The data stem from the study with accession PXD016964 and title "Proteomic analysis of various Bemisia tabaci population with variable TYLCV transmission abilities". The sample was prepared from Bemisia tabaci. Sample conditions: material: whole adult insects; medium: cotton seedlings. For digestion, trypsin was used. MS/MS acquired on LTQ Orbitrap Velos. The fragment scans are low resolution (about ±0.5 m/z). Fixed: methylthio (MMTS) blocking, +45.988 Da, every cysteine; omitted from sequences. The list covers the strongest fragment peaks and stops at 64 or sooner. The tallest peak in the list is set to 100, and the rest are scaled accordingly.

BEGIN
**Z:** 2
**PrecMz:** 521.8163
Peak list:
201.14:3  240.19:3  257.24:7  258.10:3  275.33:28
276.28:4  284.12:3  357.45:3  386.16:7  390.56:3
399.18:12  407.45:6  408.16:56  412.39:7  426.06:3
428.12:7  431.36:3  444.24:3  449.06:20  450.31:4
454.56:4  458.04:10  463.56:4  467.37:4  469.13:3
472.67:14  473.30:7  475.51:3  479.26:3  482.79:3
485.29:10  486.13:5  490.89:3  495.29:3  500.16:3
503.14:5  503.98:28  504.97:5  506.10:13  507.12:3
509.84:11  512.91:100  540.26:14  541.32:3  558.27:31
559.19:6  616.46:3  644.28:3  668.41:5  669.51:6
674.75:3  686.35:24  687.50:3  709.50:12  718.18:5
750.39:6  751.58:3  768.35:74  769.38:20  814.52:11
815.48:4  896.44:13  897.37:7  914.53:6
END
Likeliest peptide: VEKKPADKK - 0.99
Calculated monoisotopic mass: 1041.6182 Da
Error: -0.2 ppm
Backbone bonds with an ion: 5 of 8
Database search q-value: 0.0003
Protein's organism: Bemisia tabaci
Precursor neutral mass: 1041.618 Da
Fragment annotation: 201.14: a2, 257.24: y2-H2O, 275.33: y2, 408.16: y7(2+), 444.24: y4-NH3, 485.29: b4, 512.91: p-H2O(2+), 540.26: y5-H2O, 558.27: y5, 559.19: y5 13C, 668.41: y6-H2O, 686.35: y6, 687.50: y6 13C, 750.39: b7-H2O, 751.58: b7-H2O 13C, 768.35: b7, 769.38: b7 13C, 814.52: y7, 815.48: y7 13C, 896.44: b8, 897.37: b8 13C